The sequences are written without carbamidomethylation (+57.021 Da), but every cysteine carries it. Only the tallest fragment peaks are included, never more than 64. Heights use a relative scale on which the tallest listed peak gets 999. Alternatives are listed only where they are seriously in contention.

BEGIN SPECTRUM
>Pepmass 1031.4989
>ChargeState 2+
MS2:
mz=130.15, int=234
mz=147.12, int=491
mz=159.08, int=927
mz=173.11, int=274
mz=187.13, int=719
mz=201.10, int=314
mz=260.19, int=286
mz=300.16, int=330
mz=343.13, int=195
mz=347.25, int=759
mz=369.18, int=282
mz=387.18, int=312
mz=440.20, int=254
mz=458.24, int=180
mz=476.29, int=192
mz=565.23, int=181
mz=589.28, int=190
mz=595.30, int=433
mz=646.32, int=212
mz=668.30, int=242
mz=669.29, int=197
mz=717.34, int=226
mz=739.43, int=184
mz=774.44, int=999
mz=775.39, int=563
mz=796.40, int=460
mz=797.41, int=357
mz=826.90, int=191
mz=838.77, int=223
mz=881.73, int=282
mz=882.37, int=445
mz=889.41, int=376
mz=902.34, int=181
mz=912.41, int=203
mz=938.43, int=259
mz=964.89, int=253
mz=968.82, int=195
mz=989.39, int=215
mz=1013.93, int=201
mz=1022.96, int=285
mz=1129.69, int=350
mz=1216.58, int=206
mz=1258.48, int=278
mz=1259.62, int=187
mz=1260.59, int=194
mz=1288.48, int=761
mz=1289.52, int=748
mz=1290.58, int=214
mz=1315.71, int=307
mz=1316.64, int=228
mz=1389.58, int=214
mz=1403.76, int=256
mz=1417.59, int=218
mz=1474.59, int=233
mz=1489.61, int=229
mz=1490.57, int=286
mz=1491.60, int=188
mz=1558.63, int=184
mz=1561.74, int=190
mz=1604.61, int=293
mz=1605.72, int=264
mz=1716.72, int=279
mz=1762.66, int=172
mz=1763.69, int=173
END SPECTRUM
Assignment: SVISADSSGSFIDGAGLESLK and a sodium ion in place of a proton (+21.982 Da), position not fixed by the fragments
Posterior probability: 0.90
Close rivals: nothing close
Protein match: Phycobilisome protein (Tery_0984, Q117G0)
Organism: Trichodesmium erythraeum
Peak annotations:
m/z 130.15: y1-NH3
m/z 147.12: y1
m/z 159.08: a2
m/z 187.13: b2
m/z 260.19: y2
m/z 300.16: b3
m/z 347.25: y3
m/z 369.18: b4-H2O
m/z 387.18: b4
m/z 440.20: b5-H2O
m/z 458.24: b5
m/z 476.29: y4
m/z 589.28: y5
m/z 646.32: y6
m/z 717.34: y7
m/z 774.44: y8
m/z 775.39: y8 iso1
m/z 882.37: y18++
m/z 938.43: y19++
m/z 1258.48: y12
m/z 1259.62: y12 iso1
m/z 1260.59: a13
m/z 1288.48: b13
m/z 1289.52: b13 iso1
m/z 1315.71: y13
m/z 1316.64: y13 iso1
m/z 1489.61: y15
m/z 1604.61: y16
m/z 1605.72: y16 iso1

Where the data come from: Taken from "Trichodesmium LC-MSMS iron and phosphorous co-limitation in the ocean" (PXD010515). The origin of the sample is Trichodesmium erythraeum IMS101. Sample conditions: strain: IMS101. Proteolytic enzyme: trypsin. MS used: Orbitrap Fusion. Expect fragment mass errors of up to 0.5 m/z.